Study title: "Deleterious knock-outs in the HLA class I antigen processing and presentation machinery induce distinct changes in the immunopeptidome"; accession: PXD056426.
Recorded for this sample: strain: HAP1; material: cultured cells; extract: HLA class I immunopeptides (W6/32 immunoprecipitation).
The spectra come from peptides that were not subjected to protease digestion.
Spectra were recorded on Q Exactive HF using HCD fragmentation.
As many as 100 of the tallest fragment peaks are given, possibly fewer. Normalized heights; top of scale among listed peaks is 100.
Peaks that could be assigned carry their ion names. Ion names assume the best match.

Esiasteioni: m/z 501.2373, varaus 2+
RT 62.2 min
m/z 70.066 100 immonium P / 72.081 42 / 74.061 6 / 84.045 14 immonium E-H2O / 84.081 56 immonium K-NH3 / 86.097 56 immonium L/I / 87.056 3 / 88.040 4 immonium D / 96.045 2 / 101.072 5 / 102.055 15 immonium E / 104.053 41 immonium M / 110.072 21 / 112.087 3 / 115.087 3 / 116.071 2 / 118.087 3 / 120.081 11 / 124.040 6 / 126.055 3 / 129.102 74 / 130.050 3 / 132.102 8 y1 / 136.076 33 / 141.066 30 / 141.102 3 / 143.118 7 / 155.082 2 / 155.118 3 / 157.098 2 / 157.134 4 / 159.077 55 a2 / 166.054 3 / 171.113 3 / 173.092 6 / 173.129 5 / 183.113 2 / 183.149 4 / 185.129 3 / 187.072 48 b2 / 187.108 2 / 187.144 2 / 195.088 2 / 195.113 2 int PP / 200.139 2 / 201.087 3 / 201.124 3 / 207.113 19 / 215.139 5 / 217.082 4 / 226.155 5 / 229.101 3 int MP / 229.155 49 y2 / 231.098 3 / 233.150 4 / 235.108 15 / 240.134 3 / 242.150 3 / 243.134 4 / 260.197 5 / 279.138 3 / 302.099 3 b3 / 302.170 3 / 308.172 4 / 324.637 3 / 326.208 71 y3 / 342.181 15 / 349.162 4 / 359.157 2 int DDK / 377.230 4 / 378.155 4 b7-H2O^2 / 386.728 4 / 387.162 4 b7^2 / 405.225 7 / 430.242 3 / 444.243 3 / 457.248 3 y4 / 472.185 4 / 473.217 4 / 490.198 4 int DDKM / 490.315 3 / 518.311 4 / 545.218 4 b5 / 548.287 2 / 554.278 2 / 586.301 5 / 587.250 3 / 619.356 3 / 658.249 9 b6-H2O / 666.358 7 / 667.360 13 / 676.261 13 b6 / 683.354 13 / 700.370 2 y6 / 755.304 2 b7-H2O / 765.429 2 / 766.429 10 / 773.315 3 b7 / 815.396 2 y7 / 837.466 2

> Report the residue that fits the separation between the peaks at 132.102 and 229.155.
The peaks are 97.053 apart, matching proline (P) with residue mass 97.053.

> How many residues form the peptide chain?
Residues: 9.

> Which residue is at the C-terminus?
That is leucine or isoleucine (L/I).

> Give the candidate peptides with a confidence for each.
GEDDKMPPL 99%

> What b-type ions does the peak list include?
b2, b3, b5, b6 and b7.

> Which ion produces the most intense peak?
m/z 70.066 = immonium P; the immonium ion of proline.

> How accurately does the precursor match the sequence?
m/z calculated: 501.2341. Resulting error: +6.5 ppm.